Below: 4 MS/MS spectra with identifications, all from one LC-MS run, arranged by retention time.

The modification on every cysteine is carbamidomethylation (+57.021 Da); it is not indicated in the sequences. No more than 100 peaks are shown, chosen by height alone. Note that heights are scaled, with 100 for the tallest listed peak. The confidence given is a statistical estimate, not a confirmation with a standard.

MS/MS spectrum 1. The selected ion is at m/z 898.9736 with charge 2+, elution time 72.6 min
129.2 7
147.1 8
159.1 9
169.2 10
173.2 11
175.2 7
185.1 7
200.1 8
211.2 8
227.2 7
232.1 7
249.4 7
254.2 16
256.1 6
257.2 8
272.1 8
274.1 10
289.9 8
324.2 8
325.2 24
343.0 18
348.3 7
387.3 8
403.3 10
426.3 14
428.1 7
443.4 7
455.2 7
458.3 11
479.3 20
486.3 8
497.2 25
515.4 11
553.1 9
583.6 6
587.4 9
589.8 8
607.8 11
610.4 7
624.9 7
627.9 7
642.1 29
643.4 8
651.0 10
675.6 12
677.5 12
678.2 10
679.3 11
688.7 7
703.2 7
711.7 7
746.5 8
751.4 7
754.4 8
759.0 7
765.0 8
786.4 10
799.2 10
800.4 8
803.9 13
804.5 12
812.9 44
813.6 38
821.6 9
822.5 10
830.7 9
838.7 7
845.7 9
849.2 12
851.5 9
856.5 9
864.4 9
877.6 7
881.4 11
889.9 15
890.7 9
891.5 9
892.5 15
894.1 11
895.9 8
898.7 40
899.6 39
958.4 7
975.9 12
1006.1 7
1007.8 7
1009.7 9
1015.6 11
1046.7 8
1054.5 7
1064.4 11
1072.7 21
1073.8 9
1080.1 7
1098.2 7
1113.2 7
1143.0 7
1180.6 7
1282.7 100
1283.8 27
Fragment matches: y1 at 175.2, y3 at 403.3, y5 at 587.4, y8 at 958.4, y9 at 1015.6, y10 at 1072.7, y12 at 1282.7, y12^2 at 642.1, y13^2 at 677.5, y16^2 at 812.9, b2 at 173.2, b6 at 515.4, y2-18 at 272.1, y10-18 at 1054.5, b5-18 at 426.3, b6-18 at 497.2, precursor-18^2 at 889.9, y10 isotope at 1073.8, y12 isotope at 1283.8
Proposed sequence: TAPSSAPLGGEELALIDR (prob. 0.99)
Calculated monoisotopic mass: 1795.9316 Da
Precursor error: +0.6 ppm

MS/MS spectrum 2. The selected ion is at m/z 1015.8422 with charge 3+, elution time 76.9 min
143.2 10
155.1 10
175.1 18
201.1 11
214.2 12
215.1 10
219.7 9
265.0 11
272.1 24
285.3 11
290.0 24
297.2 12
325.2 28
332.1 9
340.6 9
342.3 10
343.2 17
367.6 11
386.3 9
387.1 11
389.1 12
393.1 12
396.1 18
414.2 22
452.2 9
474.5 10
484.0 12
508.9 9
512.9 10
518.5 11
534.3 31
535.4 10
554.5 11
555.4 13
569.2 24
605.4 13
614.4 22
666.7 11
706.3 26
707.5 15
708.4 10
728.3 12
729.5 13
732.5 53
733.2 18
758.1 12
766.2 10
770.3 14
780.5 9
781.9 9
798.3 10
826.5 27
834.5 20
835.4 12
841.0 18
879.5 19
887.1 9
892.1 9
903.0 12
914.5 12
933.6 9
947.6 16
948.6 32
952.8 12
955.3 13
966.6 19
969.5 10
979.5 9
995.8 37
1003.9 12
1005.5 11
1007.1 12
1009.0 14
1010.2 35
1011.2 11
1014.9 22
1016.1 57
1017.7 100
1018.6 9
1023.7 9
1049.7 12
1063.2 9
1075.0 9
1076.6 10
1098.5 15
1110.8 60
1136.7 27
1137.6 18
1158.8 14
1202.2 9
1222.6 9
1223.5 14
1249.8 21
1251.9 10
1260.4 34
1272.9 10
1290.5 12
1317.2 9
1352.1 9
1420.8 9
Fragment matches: y5 at 614.4, y6 at 729.5, y15^2 at 798.3, y18^2 at 933.6, y25^2 at 1260.4, y26^2 at 1317.2, b2 at 201.1, b3 at 272.1, b4 at 343.2, b5 at 414.2, y2-18 at 285.3, b4-18 at 325.2, b10-18 at 879.5, y7 or b9 at 826.5, y22^2 or b24^2 at 1110.8, y11-17 or y24-18^2 at 1222.6, precursor-18^3 at 1010.2
Proposed sequence: EAAAALGEIADPAAQAGLEGIANDPDPDVRK (prob. 0.90)
Calculated monoisotopic mass: 3044.5051 Da
Precursor error: -0.1 ppm

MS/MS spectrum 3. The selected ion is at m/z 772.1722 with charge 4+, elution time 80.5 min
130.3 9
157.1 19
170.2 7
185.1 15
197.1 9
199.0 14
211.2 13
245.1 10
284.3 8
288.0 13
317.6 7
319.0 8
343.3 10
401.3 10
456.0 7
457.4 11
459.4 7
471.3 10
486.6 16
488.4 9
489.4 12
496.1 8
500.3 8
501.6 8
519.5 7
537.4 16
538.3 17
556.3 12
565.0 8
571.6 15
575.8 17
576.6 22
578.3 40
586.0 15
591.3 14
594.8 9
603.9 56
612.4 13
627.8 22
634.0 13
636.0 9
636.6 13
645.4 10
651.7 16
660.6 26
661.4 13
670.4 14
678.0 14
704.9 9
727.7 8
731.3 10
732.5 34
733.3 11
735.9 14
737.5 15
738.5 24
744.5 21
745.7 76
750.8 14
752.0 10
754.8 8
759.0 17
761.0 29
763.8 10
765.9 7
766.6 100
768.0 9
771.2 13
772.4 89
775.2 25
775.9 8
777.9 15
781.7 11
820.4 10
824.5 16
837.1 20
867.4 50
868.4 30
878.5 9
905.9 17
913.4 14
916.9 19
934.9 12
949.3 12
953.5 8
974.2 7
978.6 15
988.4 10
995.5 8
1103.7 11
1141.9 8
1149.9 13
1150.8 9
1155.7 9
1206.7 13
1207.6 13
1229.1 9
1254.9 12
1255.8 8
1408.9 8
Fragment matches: y3 at 401.3, y4 at 538.3, y7 at 824.5, y8 at 953.5, y11 at 1206.7, y11^2 at 603.9, y12^2 at 660.6, y14^2 at 775.2, y16^2 at 867.4, y17^2 at 916.9, b2 at 185.1, b3 at 284.3, b9 at 913.4, b9^2 at 457.4, b11 at 1155.7, y5-18 at 591.3, y14-18^2 at 765.9, a2 or y1-18 at 157.1, b11^2 or y16^3 at 578.3
Proposed sequence: AIVEAGRTDIEVVAINDLGPVETNAHLLR (prob. 0.99)
Calculated monoisotopic mass: 3084.6568 Da
Precursor error: +0.9 ppm

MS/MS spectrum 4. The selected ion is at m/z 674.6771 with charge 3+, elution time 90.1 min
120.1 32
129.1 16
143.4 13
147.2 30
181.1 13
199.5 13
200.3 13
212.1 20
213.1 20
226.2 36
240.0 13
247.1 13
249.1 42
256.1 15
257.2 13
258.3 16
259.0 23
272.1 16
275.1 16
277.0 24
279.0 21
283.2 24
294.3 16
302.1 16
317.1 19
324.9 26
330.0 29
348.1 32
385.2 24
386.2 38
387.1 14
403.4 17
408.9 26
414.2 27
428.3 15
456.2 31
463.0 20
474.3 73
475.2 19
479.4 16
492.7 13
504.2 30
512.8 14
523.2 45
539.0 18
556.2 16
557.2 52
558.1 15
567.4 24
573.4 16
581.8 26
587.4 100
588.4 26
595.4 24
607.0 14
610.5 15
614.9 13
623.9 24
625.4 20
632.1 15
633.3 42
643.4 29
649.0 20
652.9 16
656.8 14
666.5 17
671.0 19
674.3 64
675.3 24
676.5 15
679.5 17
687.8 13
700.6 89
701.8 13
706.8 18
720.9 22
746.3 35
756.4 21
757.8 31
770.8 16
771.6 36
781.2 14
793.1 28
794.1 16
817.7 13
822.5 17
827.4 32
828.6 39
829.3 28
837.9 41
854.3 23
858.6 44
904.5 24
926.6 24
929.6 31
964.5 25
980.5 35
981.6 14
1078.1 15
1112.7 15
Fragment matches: y1 at 147.2, y2 at 275.1, y3 at 403.4, y4 at 474.3, y5 at 587.4, y6 at 700.6, y7 at 771.6, y8 at 858.6, y9 at 929.6, y16^2 at 837.9, b3 at 348.1, b6 at 573.4, b9 at 980.5, y1-18 at 129.1, a2 at 249.1, imm F at 120.1, y4 isotope at 475.2, y5 isotope at 588.4, y6 isotope at 701.8, b9 isotope at 981.6
Proposed sequence: EFAPGAYDELASAIIAQQK (prob. 0.99)
Calculated monoisotopic mass: 2021.0106 Da
Precursor error: -0.5 ppm

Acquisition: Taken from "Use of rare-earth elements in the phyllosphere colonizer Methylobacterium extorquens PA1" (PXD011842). The origin of the sample is Methylorubrum extorquens PA1. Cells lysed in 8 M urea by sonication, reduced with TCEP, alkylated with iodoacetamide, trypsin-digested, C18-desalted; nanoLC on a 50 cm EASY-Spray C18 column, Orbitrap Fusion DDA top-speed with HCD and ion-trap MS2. Sample conditions: strain: PA1; material: bacterial cells; setting: in planta (Arabidopsis thaliana phyllosphere). The protease here was trypsin. Peptides were fragmented with HCD and the spectra were recorded on Orbitrap Fusion. Fragment tolerance: 0.5 m/z.